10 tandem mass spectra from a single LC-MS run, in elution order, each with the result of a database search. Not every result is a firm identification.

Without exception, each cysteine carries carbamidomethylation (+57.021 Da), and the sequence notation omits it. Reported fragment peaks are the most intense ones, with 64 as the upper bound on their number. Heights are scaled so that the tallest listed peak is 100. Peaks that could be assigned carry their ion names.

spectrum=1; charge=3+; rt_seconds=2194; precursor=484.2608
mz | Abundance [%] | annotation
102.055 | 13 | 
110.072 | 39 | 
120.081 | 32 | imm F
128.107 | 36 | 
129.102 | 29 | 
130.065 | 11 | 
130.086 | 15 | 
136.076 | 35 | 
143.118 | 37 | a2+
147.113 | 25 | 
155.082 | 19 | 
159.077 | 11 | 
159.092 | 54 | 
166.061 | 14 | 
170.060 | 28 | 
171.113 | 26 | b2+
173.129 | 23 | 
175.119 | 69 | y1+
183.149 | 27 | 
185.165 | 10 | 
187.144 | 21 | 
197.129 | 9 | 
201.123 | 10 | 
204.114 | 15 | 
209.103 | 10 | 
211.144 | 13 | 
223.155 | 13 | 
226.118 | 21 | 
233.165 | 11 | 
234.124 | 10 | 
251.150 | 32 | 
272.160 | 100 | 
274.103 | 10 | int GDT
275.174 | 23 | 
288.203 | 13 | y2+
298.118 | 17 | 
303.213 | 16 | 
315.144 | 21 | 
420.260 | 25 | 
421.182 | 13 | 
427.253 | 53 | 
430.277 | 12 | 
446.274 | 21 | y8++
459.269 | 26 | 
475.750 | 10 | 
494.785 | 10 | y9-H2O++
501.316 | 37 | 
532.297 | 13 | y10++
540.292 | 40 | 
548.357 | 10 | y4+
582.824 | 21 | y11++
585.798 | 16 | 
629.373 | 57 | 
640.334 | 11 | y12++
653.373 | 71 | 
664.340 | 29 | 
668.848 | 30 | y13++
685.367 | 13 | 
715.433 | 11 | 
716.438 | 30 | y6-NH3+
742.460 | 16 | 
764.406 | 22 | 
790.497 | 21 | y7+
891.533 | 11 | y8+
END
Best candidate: IGDTGDTGGKLFLR as its M+1 isotope
How sure: 99%
Alternative assignments: none
Modified residues: none; Explained intensity: 24%; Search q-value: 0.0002; Organism: Frankia alni; Precursor neutral mass: 1449.761 Da (M+1 peak)

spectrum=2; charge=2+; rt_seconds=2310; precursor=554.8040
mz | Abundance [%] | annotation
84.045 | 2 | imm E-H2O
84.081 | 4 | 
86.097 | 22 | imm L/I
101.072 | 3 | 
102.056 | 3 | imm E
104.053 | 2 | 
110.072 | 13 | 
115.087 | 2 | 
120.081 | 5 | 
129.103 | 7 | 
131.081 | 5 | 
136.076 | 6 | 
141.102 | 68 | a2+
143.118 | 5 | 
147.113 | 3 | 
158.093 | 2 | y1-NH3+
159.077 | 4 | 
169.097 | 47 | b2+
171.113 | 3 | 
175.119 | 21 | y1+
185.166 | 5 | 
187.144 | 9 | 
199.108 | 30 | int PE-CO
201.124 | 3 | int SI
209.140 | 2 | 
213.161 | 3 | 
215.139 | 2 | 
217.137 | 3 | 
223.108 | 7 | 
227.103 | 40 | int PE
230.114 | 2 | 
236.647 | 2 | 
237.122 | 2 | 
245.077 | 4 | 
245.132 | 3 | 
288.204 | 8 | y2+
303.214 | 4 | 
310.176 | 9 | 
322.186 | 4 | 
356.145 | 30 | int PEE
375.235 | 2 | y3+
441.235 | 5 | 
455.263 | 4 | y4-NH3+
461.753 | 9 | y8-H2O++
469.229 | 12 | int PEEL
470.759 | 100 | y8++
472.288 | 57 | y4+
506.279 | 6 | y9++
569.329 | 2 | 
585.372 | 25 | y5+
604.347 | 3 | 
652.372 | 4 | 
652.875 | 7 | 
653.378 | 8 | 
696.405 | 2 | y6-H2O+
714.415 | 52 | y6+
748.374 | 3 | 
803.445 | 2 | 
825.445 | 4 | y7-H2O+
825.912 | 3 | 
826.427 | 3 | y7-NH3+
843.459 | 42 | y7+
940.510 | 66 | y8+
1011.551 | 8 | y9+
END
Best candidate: PAPEELPSIR
How sure: 50%
Alternative assignments: PAPEELPSLR (confidence 50%)
I/L variants: identical fragment masses.
Precursor neutral mass: 1107.593 Da

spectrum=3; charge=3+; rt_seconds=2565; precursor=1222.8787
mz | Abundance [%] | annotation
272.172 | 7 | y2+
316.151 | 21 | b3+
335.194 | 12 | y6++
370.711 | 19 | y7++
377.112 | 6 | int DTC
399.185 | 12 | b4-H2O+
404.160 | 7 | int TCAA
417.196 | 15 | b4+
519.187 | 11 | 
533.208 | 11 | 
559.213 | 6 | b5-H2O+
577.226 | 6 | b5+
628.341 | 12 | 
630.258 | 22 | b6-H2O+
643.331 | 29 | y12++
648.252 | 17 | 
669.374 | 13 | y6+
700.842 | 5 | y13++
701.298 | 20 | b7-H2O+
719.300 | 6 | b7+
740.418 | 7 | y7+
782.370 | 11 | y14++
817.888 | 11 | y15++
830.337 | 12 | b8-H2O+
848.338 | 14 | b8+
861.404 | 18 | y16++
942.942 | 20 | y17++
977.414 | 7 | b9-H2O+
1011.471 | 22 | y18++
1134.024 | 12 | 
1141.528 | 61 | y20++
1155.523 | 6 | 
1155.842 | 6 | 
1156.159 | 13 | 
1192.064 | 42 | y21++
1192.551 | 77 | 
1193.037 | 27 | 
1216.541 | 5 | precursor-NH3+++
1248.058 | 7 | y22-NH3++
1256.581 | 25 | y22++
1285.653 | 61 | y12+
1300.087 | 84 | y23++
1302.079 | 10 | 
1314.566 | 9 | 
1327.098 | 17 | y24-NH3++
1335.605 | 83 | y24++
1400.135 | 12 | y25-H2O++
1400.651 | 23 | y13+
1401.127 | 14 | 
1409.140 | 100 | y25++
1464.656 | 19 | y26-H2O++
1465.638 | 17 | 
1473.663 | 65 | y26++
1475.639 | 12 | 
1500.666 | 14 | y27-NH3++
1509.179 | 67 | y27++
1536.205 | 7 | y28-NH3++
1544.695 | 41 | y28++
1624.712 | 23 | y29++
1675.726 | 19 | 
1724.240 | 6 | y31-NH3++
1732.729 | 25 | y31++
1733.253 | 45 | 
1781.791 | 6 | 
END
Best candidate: TVDTCAAEFASETPYHYSAYDSETEVAPSGRPR as its M+2 isotope
How sure: 99%
Alternative assignments: none
Modified residues: only the fixed ones; Explained intensity: 77%; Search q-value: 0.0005; Organism: Frankia alni; Precursor neutral mass: 3665.614 Da (M+2 peak)

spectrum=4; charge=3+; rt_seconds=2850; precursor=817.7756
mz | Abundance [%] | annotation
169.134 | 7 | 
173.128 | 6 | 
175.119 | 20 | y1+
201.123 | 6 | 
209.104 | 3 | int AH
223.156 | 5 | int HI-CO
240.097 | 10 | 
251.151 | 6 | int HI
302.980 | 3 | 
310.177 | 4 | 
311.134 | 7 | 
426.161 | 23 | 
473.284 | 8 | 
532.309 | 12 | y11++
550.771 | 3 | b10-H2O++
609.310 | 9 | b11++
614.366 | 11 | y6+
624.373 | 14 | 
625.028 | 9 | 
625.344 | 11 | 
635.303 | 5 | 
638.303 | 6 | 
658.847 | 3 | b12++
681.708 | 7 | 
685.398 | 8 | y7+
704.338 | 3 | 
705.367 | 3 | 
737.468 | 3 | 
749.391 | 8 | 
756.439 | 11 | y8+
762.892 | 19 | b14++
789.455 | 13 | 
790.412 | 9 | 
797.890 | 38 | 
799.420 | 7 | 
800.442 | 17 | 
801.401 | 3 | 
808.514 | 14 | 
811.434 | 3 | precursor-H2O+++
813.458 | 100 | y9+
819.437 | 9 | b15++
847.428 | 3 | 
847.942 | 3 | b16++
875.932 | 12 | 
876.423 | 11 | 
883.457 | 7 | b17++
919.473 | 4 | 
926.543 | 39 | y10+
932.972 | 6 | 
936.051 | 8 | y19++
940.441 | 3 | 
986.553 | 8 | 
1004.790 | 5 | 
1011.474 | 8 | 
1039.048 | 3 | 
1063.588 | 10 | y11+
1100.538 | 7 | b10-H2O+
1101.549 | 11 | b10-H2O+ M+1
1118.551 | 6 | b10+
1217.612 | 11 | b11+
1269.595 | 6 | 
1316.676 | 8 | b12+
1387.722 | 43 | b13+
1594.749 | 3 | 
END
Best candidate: YATEDPRVSVVVAHIGAAGTPLAR as its M+1 isotope
How sure: 90%
Alternative assignments: none
Modified residues: none; Explained intensity: 54%; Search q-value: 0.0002; Organism: Frankia alni; Precursor neutral mass: 2450.305 Da (M+1 peak)

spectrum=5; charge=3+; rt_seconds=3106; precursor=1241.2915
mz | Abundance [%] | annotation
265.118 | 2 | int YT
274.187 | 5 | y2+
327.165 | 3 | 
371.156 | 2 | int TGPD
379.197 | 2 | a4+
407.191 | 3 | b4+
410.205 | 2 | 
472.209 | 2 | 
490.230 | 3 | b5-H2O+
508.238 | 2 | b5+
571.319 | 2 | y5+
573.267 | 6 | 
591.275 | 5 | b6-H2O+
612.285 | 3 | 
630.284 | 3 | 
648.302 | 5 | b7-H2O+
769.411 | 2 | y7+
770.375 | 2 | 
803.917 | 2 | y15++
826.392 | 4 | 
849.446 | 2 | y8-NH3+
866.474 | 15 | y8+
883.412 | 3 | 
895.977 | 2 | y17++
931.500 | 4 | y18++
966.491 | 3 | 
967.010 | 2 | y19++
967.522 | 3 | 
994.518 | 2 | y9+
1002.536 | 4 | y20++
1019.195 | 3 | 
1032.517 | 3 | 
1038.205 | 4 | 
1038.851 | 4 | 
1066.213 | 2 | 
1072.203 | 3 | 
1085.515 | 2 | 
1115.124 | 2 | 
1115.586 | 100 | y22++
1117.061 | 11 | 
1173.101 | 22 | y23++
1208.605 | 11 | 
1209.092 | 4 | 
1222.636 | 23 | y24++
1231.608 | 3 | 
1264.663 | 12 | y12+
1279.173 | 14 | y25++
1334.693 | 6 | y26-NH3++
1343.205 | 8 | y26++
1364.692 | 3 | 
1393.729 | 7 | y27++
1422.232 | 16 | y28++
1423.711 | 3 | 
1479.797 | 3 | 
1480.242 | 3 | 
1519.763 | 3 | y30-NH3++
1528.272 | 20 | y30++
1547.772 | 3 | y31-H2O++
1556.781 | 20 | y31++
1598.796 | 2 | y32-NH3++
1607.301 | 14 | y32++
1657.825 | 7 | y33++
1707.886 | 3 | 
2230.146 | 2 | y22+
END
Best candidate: GSVYTTGPDGTQIVDPEAAAALRADAQAQPPTPAEVR as its M+1 isotope
How sure: 99%
Alternative assignments: none
Modified residues: none; Explained intensity: 78%; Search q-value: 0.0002; Organism: Frankia alni; Precursor neutral mass: 3720.853 Da (M+1 peak)

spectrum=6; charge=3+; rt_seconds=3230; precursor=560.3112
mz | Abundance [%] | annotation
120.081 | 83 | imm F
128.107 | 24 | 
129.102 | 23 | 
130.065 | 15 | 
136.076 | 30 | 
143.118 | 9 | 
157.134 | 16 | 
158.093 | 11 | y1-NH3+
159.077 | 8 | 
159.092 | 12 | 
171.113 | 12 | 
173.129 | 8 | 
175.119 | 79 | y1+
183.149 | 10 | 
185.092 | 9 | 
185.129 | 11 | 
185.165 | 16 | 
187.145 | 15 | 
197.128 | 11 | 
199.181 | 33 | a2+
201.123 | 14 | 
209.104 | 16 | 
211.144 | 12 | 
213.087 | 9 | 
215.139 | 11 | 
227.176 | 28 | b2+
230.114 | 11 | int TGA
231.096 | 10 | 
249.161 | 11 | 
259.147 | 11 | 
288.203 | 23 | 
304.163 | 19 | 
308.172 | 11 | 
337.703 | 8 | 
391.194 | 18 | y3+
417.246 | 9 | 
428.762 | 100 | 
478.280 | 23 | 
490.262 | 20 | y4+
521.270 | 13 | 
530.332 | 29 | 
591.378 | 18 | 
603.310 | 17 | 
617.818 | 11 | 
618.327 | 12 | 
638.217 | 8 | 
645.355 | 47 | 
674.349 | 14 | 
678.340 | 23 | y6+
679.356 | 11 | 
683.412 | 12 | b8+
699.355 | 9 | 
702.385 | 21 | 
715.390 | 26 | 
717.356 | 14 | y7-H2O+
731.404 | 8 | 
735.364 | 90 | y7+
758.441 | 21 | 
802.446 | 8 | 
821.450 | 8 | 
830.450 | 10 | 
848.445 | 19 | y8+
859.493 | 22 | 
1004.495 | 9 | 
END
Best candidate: ILVTGAAGFIGSTVTDR as its M+1 isotope
How sure: 99%
Alternative assignments: none
Modified residues: none; Explained intensity: 34%; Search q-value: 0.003; Organism: Frankia alni; Precursor neutral mass: 1677.912 Da (M+1 peak)

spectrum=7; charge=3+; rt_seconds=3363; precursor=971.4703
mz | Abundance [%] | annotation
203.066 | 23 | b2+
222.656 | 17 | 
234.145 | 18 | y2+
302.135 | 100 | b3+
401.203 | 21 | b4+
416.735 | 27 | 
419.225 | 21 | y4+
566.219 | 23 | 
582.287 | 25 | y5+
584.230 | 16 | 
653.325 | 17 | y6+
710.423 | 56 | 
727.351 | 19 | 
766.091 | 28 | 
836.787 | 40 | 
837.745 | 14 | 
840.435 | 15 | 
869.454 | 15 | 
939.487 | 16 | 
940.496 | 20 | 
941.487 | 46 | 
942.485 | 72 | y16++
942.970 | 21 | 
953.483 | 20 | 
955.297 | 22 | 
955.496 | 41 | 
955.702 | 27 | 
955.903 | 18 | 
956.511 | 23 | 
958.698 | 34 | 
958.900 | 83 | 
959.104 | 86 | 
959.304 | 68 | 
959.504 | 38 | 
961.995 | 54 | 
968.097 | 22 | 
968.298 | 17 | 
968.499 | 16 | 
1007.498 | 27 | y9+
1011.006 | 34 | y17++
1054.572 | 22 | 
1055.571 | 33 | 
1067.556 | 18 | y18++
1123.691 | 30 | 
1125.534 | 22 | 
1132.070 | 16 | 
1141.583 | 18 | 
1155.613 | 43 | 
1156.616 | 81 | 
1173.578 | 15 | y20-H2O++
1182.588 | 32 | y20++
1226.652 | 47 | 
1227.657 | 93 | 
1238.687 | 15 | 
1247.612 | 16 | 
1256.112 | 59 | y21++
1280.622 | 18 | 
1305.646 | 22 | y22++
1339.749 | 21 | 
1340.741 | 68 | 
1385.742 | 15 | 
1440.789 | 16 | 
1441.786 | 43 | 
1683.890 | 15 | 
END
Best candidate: SDVVFDDIHFLARPYEPWAAYGQSK as its M+1 isotope
How sure: 99%
Alternative assignments: none
Modified residues: none; Explained intensity: 24%; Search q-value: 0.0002; Organism: Frankia alni; Precursor neutral mass: 2911.389 Da (M+1 peak)

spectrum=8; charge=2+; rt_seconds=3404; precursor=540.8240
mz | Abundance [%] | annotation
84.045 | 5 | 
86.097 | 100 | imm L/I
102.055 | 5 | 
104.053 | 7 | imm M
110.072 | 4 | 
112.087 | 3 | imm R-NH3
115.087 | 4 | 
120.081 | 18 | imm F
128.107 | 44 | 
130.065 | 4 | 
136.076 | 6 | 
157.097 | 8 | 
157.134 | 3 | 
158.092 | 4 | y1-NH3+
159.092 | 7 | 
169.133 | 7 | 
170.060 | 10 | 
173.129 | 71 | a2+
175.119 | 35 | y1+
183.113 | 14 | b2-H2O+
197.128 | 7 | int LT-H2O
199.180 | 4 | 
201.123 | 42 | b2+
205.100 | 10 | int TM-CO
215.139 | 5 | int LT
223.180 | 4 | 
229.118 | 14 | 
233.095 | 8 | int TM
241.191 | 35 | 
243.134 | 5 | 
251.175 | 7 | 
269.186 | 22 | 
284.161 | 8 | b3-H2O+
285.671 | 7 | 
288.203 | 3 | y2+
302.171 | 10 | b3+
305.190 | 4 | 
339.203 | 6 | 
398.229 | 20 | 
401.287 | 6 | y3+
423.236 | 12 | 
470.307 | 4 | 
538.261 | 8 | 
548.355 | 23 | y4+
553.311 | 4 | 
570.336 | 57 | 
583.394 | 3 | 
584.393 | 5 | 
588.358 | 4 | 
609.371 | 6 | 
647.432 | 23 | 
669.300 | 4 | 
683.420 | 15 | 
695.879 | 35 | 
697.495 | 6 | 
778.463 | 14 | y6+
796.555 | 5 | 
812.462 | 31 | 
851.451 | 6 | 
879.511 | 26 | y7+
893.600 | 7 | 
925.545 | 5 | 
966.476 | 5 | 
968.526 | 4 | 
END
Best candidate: SLTMVFLIR as its M+1 isotope
How sure: 90%
Alternative assignments: none
Modified residues: none; Explained intensity: 46%; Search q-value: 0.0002; Organism: Frankia alni; Precursor neutral mass: 1079.633 Da (M+1 peak)

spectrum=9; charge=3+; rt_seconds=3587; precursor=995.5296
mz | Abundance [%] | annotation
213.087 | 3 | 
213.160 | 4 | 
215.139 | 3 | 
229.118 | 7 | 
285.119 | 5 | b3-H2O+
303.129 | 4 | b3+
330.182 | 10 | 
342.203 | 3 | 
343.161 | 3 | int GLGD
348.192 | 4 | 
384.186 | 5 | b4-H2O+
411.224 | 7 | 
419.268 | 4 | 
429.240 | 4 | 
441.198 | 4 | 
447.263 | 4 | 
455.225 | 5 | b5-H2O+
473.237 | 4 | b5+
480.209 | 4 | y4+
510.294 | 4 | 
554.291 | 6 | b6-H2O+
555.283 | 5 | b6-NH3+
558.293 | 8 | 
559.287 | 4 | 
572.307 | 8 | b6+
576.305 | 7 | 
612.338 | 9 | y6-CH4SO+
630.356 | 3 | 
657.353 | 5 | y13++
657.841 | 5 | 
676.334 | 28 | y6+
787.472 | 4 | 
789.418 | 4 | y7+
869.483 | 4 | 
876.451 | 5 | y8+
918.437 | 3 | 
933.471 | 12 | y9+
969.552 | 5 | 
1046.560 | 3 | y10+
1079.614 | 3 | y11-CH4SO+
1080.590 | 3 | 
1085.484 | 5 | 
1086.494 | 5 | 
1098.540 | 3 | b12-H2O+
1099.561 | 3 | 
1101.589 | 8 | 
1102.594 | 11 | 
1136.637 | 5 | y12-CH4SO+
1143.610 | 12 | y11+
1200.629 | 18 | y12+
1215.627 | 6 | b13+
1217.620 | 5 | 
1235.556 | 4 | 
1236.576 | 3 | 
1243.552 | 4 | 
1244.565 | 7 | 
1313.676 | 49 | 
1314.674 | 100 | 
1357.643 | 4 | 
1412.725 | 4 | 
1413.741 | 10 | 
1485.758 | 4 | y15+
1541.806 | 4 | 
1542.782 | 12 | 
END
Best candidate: SNTVAVVTDGTAVLGLGDIGPLGSLPVM(ox)EGK as its M+1 isotope
How sure: 90%
Alternative assignments: none
Modified residues: oxidation on M28; Explained intensity: 33%; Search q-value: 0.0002; Organism: Frankia alni; Precursor neutral mass: 2983.567 Da (M+1 peak)

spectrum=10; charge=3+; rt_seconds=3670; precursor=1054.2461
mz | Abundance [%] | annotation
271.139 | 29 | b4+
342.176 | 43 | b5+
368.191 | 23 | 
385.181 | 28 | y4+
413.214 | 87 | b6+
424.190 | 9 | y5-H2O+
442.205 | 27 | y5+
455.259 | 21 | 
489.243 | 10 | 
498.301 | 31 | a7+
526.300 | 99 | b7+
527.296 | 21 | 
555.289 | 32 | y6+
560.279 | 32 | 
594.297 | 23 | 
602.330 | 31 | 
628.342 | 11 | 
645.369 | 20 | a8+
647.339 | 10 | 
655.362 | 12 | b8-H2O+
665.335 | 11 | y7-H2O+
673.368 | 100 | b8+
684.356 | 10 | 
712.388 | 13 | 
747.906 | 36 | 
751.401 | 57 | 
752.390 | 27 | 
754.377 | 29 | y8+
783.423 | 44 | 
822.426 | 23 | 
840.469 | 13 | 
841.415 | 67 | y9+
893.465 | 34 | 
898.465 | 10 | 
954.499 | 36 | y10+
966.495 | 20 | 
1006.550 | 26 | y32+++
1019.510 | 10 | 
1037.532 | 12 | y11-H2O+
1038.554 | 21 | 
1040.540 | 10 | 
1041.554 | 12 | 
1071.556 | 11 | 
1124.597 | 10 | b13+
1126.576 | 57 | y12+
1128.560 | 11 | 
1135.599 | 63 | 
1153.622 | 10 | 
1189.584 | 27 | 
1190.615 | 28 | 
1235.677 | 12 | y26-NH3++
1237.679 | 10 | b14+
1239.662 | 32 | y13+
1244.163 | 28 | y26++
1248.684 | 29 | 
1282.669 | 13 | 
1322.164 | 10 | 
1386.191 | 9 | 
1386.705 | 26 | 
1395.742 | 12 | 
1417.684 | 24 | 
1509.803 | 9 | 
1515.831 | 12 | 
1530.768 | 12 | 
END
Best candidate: AAGAAAIFPPGTVIADAALELLATLSAQLGHSAA as its M+1 isotope
How sure: 90%
Alternative assignments: none
Modified residues: none; Explained intensity: 51%; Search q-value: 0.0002; Organism: Frankia alni; Precursor neutral mass: 3159.716 Da (M+1 peak)

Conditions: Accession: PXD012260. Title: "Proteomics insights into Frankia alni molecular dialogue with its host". Material from Frankia alni ACN14a was analysed. Digestion of the proteins employed trypsin. The instrument in this experiment was Q Exactive.